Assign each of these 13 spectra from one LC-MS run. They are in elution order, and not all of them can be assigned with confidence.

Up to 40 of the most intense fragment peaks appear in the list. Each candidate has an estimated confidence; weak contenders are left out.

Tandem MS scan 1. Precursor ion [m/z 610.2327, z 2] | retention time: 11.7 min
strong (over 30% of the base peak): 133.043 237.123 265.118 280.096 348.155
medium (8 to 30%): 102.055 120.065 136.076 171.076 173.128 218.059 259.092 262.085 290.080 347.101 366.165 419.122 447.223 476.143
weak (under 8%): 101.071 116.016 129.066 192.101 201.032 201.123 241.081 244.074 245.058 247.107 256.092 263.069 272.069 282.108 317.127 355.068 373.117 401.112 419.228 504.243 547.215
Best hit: TYTVGC(cam)EEC(cam)T - 0.70; anything else - 0.30
Peak labels:
a2: 237.123
b3-H2O: 348.155
C(cam) immonium: 133.043
y2: 280.096
b2: 265.118
y1: 120.065
y2-H2O: 262.085
internal-GC(cam): 218.059
y1-H2O: 102.055
b3: 366.165
internal-GC(cam)E: 347.101
internal-C(cam)E: 290.080
internal-GC(cam)EE: 476.143
internal-C(cam)EE: 419.122
internal-EE: 259.092
Y immonium: 136.076
internal-TV-CO: 173.128
b4-H2O: 447.223
internal-EE-H2O: 241.081
internal-C(cam)EE-H2O: 401.112
internal-C(cam)E-H2O: 272.069
internal-TV: 201.123
internal-VGC(cam): 317.127
b2-H2O: 247.107
b5-H2O: 504.243

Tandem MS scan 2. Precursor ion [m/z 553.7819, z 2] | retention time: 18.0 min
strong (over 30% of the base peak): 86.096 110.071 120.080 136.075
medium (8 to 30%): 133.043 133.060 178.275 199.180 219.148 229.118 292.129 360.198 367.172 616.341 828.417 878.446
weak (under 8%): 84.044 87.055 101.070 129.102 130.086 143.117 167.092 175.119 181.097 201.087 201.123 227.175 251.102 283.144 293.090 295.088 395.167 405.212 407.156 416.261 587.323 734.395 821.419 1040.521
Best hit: IDGSFNIGQR - 0.90
Precursor error: -2.1 ppm | Source protein: Cochlin (COCH, O43405)
Peak labels:
L/I immonium: 86.096
F immonium: 120.080
internal-GSF: 292.129
y3: 360.198
y8: 878.446
b2: 229.118
y1: 175.119
a2: 201.123
y6: 734.395
y5: 587.323
N immonium: 87.055
Q-NH3 immonium: 84.044
y7: 821.419
Q immonium: 101.070
internal-DGSF: 407.156

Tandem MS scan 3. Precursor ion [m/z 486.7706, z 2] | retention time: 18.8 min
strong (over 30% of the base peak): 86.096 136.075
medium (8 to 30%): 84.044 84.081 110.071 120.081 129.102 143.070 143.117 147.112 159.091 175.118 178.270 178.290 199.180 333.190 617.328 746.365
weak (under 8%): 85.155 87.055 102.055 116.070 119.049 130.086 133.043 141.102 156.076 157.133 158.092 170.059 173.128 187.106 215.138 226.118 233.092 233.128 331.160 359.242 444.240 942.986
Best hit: LLEEELAR - 0.75; anything else - 0.25
Peak labels:
L/I immonium: 86.096
a2: 199.180
y6: 746.365
y1: 175.118
E-H2O immonium: 84.044
y5: 617.328
E immonium: 102.055
y1-NH3: 158.092
y3: 359.242

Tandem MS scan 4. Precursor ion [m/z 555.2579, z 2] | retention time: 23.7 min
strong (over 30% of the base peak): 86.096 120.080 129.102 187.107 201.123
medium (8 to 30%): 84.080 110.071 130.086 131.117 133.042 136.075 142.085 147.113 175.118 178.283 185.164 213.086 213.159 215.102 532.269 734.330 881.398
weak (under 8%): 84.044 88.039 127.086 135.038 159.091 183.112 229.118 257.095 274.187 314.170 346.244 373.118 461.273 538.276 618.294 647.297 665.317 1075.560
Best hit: DIFSDEEVR - 0.95
Precursor error: -2.2 ppm | Source protein: Glutaredoxin-3 (GLRX3, O76003)
Peak labels:
L/I immonium: 86.096
a2: 201.123
F immonium: 120.080
y6: 734.330
y4: 532.269
y7: 881.398
y1: 175.118
y2: 274.187
b2: 229.118
E-H2O immonium: 84.044
y5: 647.297
a1: 88.039

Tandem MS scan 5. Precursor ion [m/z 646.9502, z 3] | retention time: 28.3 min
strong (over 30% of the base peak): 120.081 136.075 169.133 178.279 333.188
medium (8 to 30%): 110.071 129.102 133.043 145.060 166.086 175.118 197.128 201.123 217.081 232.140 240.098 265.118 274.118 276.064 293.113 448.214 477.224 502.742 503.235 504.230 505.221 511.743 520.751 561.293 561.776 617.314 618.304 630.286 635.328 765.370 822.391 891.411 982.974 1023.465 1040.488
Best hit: QQQHLFGSNVTDC(cam)SGNF - 0.60; anything else - 0.40
Peak labels:
F immonium: 120.081
y1: 166.086
b5-NH3: 618.304
b9-H2O 2+: 511.743
b9 2+: 520.751
b4-NH3: 505.221
b9-NH3: 1023.465
b6-NH3: 765.370
C(cam) immonium: 133.043
b10-NH3 2+: 561.776
b5-H2O: 617.314
H immonium: 110.071
b9: 1040.488
b5: 635.328
b7-NH3: 822.391
internal-GS: 145.060
b4-H2O: 504.230
internal-DC(cam): 276.064
internal-TD: 217.081
internal-VT: 201.123
b2-NH3: 240.098

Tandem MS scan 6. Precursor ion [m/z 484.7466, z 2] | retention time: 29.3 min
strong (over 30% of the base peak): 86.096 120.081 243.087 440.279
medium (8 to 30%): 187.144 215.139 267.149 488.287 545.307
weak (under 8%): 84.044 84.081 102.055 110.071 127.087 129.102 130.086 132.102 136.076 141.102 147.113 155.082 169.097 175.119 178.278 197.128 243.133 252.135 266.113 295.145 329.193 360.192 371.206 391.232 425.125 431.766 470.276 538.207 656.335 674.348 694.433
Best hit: FFEGPPFK - 0.99
Precursor error: -1.8 ppm | Source protein: WD repeat-containing protein 1 (WDR1, O75083)
Peak labels:
F immonium: 120.081
a2: 267.149
y4: 488.287
y5: 545.307
y6: 674.348
y3: 391.232
y1-H2O: 129.102
E immonium: 102.055
E-H2O immonium: 84.044
internal-GP: 155.082
y1: 147.113
internal-GP-CO: 127.087
K-NH3 immonium: 84.081
y6-H2O: 656.335
b2: 295.145
internal-GPP: 252.135
y1-NH3: 130.086
y4-H2O: 470.276

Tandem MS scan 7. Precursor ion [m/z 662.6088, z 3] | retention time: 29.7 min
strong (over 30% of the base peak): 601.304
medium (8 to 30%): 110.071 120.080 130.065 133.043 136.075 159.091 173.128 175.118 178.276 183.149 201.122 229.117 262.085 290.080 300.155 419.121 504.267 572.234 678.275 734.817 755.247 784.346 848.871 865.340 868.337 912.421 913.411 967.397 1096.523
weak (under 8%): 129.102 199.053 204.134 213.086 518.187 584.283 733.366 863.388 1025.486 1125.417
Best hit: C(cam)EEVIPDEEFDPQNSR + a sodium ion in place of a proton (+21.982 Da) (site open) - 0.90
Source protein: Latent-transforming growth factor beta-binding protein 2 (LTBP2, Q14767)
Peak labels:
y5: 601.304
y11 2+: 678.275
internal-EV-CO: 201.122
F immonium: 120.080
b2: 290.080
b3: 419.121
a2: 262.085
a1: 133.043
y1: 175.118
internal-EV: 229.117
y14 2+: 848.871
internal-PDE(na)EFD: 755.247
y12 2+: 734.817
y13 2+: 784.346
y9 2+: 572.234
b4: 518.187
y5-NH3: 584.283
y7: 863.388
internal-PD: 213.086

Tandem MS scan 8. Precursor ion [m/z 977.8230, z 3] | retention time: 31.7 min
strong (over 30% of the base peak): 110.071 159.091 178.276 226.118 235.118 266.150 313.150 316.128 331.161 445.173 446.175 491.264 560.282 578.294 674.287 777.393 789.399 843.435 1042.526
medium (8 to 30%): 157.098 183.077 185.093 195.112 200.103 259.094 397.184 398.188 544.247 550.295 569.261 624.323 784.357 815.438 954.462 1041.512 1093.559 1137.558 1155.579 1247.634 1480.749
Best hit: AQPPAPQSPPAPQSPPAGTLSGLSQTHPSQ - 0.90
Precursor error: -1.7 ppm | Source protein: Latent-transforming growth factor beta-binding protein 2 (LTBP2, Q14767)
Peak labels:
internal-PPA: 266.150
internal-PPAPQS: 578.294
y3: 331.161
y16 2+: 789.399
internal-PPAPQ: 491.264
y3-H2O: 313.150
b11: 1042.526
internal-PAG: 226.118
H immonium: 110.071
b8: 777.393
y7: 784.357
b2: 200.103
b2-NH3: 183.077
y11-NH3: 1137.558
y5: 569.261
y10: 1041.512
y9: 954.462
y15: 1480.749

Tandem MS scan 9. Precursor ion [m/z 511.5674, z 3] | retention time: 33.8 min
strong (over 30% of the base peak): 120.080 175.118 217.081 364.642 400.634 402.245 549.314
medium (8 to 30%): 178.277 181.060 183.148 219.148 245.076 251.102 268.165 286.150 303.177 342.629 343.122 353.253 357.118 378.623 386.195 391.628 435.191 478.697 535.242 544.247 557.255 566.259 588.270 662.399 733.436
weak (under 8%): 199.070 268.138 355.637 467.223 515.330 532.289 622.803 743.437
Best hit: DEISTTDAIFVQR with a calcium ion in place of two protons (+37.947 Da); the site is not settled - 0.90
Source protein: Plasminogen activator inhibitor 1 (SERPINE1, P05121)
Peak labels:
y4: 549.314
y3: 402.245
y1: 175.118
F immonium: 120.080
a2: 217.081
y2: 303.177
y6: 733.436
y5: 662.399
b2: 245.076
y2-NH3: 286.150
y7-NH3 2+: 435.191
y10 2+: 588.270
y4-NH3: 532.289

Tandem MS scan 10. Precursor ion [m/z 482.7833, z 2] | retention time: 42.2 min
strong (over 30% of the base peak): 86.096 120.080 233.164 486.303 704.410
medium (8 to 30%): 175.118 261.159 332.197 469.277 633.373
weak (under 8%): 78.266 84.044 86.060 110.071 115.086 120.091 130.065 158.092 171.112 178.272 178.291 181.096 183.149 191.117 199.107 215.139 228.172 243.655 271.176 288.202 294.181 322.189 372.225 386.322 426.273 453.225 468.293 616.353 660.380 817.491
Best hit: FLAFPTLR - 0.99
Precursor error: -2.2 ppm | Source protein: Agrin (AGRN, O00468)
Peak labels:
F immonium: 120.080
a2: 233.164
L/I immonium: 86.096
y6: 704.410
y4: 486.303
b2: 261.159
y1: 175.118
y5: 633.373
y4-NH3: 469.277
b3: 332.197
y4 2+: 243.655
y2-NH3: 271.176
internal-PT-H2O: 181.096
internal-PT: 199.107
internal-PT-CO: 171.112
y7: 817.491
y2: 288.202
y1-NH3: 158.092
internal-TL: 215.139
y3-NH3: 372.225
y4-H2O: 468.293

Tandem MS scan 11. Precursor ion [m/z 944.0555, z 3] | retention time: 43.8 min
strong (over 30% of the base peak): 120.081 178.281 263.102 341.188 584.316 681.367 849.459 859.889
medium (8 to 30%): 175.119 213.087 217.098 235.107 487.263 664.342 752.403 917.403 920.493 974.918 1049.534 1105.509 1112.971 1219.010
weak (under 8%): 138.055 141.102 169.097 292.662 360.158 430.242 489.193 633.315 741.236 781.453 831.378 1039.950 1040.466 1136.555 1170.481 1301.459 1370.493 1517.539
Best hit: FDMPDFEDDGGPYGESEAPAPPGPGTR, carrying a sodium ion in place of a proton (+21.982 Da) at an undetermined site - 0.90
Source protein: Latent-transforming growth factor beta-binding protein 4 (LTBP4, Q8N2S1)
Peak labels:
y9: 849.459
y7: 681.367
y7 2+: 341.188
b2: 263.102
F immonium: 120.081
y18 2+: 859.889
y6: 584.316
y24 2+: 1219.010
y7-NH3: 664.342
y10: 920.493
y19 2+: 917.403
a2: 235.107
internal-PD: 213.087
y8: 752.403
y5: 487.263
y22 2+: 1112.971
y1: 175.119
y20 2+: 974.918
y11: 1049.534
y23 2+: 1170.481
internal-AP: 169.097
y4: 430.242
y6 2+: 292.662
y17 2+: 831.378
internal-AP-CO: 141.102

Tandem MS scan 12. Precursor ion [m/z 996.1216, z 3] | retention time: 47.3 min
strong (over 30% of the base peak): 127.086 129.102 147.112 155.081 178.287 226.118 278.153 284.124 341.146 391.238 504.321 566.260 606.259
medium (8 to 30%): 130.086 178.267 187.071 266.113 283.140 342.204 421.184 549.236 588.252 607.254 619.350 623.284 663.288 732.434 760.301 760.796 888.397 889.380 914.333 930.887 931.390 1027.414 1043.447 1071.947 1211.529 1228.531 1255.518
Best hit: GPEGPQGP(ox)P(ox)GHQGPP(ox)GP(ox)DEC(cam)EILDIIMK - 0.40; GPEGPQGP(ox)P(ox)GHQGP(ox)P(ox)GPDEC(cam)EILDIIMK - 0.25; anything else - 0.35
The fragments leave the site open.
Peak labels for the first candidate:
y2: 278.153
a2: 127.086
b7-NH3: 606.259
b2: 155.081
b3: 284.124
y1: 147.112
y3: 391.238
y4: 504.321
y1-H2O: 129.102
internal-PQ: 226.118
b6: 566.260
b4: 341.146
b11: 1043.447
b6-NH3: 549.236
y5: 619.350
internal-GPQ: 283.140
b10-NH3: 889.380
b14 2+: 663.288
b7: 623.284
y6: 732.434
b3-H2O: 266.113
internal-P(ox)P(ox)GH: 421.184
internal-ILD: 342.204
b13: 1228.531
internal-EG: 187.071
y1-NH3: 130.086

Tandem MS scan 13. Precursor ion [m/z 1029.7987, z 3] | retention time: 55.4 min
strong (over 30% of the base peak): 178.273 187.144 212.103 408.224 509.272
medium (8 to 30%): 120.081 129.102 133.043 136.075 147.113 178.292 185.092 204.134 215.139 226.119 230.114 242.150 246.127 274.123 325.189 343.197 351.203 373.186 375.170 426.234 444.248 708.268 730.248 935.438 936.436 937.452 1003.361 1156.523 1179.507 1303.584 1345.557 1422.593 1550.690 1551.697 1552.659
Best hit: no reliable match

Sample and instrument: Species sampled: Homo sapiens. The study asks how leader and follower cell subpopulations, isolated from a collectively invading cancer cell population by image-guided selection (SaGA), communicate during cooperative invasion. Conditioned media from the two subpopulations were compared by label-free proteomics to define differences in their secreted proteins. Conditions of this sample: material: conditioned medium; strain: follower subpopulation. The protease here was trypsin. Spectra were recorded on Thermo Orbitrap Fusion Lumos Tribrid using HCD fragmentation.